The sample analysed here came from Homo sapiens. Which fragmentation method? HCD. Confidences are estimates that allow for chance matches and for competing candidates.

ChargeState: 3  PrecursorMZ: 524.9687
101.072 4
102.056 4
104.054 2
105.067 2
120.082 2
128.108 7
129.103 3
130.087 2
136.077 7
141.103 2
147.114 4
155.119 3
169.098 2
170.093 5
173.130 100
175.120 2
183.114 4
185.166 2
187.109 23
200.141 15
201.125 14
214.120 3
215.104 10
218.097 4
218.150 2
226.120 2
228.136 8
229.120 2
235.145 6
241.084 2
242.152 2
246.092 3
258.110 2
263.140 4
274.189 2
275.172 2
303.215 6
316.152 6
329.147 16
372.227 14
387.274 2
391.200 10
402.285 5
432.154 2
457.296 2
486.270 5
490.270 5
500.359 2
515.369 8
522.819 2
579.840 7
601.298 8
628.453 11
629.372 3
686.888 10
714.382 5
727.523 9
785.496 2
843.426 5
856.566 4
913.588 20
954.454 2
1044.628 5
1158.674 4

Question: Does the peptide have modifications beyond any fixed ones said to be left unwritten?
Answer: No, nothing to report.

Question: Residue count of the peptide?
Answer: 14 amino acid residues.

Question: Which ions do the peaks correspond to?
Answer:
Imm-E 102.06
Imm-M 104.05
y(1)-H2O 129.10
y(1)-NH3 130.09
y(1) 147.11
a(2) 173.13
b(2)-H2O 183.11
int. DV-CO 187.11
b(2) 201.13
int. VN 214.12
int. DV 215.10
int. NM-CO 218.10
int. ID 229.12
int. NM 246.09
y(2) 303.22
b(3) 316.15
int. DVN 329.15
y(3) 402.29
int. NMGE 432.15
y(8)^2 457.30
y(4) 515.37
y(9)^2 522.82
y(10)^2 579.84
y(5) 628.45
y(11)^2 629.37
y(12)^2 686.89
y(6) 727.52
y(7) 856.57
y(8) 913.59
y(9) 1044.63
y(10) 1158.67

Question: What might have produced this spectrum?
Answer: SIDVNMGEVLLVRK (99%)

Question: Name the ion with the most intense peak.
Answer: That's a(2) at m/z 173.130, in other words the first 2 residues (SI), charge 1+, minus CO.

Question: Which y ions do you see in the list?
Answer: y1, y2, y3, y4, y5, y6, y7, y8, y9, y10, y11 and y12.

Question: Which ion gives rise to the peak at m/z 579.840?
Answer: The ion y(10)^2 gives the peak at m/z 579.840; it corresponds to the last 10 residues (NMGEVLLVRK), charge 2+.

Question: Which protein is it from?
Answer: Dihydrolipoyllysine-residue acetyltransferase component of pyruvate dehydrogenase complex, mitochondrial (DLAT, P10515), residues 449 to 462.